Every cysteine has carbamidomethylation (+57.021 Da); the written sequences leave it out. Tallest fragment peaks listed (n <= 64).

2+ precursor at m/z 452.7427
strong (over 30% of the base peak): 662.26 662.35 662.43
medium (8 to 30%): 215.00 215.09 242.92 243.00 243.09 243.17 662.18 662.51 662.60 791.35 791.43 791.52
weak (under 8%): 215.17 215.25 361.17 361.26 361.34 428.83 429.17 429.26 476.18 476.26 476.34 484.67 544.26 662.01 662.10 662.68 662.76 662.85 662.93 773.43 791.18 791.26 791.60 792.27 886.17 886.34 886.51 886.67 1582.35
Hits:
* IEWDLTK (prob. 95%)
Mods: none
Chemical formula: C42H65N9O13
Share of listed intensity explained: 31%
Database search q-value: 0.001
Protein: L-lactate dehydrogenase (ldh, P62054)
Neutral mass: 903.471 Da
Specificity: one end was not made by the enzyme
What each peak is: 215.09 = a2, 243.09 = b2, 361.26 = y3, 429.17 = b3, 476.26 = y4, 544.26 = b4, 662.35 = y5, 791.43 = y6

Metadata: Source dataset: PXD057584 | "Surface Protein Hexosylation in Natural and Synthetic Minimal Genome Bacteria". Species listed for the study: Mycoplasmoides genitalium G37 and Mycoplasma mycoides subsp. capri str. GM12. Sample details: strain: JCVI-Syn3A; material: membrane-enriched cell fraction; genotype: synthetic minimal genome; medium: SP4 medium with 3 mg/mL maltose; time: stationary phase; extract: trypsin/Lys-C digest, C18 cleanup. Protease used: trypsin. Recorded on LTQ Orbitrap Velos Pro. Fragment masses are of low resolution, good to about 0.5 m/z.